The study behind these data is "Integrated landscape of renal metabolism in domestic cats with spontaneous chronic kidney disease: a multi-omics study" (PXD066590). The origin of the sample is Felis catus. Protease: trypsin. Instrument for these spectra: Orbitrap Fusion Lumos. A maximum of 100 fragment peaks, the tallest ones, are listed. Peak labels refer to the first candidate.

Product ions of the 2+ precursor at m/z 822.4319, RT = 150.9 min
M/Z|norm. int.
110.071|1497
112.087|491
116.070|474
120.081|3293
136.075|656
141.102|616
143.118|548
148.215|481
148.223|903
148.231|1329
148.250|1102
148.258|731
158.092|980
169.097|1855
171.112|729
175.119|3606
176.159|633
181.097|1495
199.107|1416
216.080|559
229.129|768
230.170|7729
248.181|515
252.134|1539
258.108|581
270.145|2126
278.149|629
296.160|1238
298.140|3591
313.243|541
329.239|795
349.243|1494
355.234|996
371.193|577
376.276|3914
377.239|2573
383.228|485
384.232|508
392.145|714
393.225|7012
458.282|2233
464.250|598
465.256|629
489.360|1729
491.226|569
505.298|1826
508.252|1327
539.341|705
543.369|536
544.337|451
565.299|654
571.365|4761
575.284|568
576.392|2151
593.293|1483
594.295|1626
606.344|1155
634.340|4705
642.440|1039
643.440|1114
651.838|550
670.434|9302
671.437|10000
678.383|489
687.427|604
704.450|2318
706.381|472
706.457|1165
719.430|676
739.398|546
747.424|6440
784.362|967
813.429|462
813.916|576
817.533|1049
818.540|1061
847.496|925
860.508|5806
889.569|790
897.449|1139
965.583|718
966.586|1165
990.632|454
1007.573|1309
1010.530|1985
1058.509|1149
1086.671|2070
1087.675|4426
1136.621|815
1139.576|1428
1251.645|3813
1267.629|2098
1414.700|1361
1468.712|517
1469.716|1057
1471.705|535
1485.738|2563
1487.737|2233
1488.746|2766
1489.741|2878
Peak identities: {"112.087": "immonium R-NH3", "120.081": "immonium F", "158.092": "y1-NH3", "175.119": "y1", "229.129": "y2-NH3", "230.170": "cleaved tag", "349.243": "a1", "371.193": "int(QEL)", "377.239": "b1", "392.145": "int(FED)", "393.225": "y3", "491.226": "y4-NH3", "505.298": "b2", "508.252": "y4", "606.344": "a3", "634.340": "b3", "719.430": "a4", "747.424": "b4", "784.362": "y6", "813.429": "parent-H2O^2", "813.916": "parent-NH3^2", "860.508": "b5", "897.449": "y7", "1007.573": "b6", "1010.530": "y8", "1136.621": "b7", "1139.576": "y9", "1251.645": "b8", "1267.629": "y10"}
Leading candidate: [+229.1629]-FQELIFEDFAR, confident, 99%
Modified residues: a TMT 6/10/11-plex tag on the N-terminus; Calculated monoisotopic mass: 1642.8558 Da; Error: -4.0 ppm; Intensity explained: 39%; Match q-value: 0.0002; Protein's organism: Felis catus; Precursor neutral mass: 1642.849 Da; Order not shown by the fragments: F9-A10
Likely co-fragmented peptide: [+229.1629]-VELVPPTPAEIPTAIQSLK[+229.1629] [z=3] - y1 376.276, b2 458.282, y2 489.360, b3 571.365, y3 576.392, b4 670.434, y4 704.450, y5 817.533, b7 965.583, y8 1086.671